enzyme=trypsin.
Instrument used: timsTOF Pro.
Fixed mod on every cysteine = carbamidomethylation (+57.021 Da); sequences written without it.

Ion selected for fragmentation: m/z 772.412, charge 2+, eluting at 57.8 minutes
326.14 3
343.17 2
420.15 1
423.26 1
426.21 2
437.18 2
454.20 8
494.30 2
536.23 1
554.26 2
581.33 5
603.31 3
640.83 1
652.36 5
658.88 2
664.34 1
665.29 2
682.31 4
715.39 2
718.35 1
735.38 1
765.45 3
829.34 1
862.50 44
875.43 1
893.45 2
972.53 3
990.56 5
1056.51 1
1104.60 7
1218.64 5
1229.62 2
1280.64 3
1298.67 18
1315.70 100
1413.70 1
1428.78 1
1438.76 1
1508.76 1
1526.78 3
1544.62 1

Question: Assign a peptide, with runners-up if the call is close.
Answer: DLPNNQPLASAYIK
Est. probability: 99%

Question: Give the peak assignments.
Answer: 326.14 = internal PNN, 423.26 = y3, 454.20 = internal PNNQ, 494.30 = y4, 554.26 = b5, 581.33 = y5, 603.31 = internal PLASAY, 652.36 = y6, 664.34 = internal PNNQPL, 665.29 = b6-NH3, 682.31 = b6, 765.45 = y7, 862.50 = y8, 875.43 = b8-NH3, 990.56 = y9, 1104.60 = y10, 1218.64 = y11, 1298.67 = y12-NH3, 1315.70 = y12, 1428.78 = y13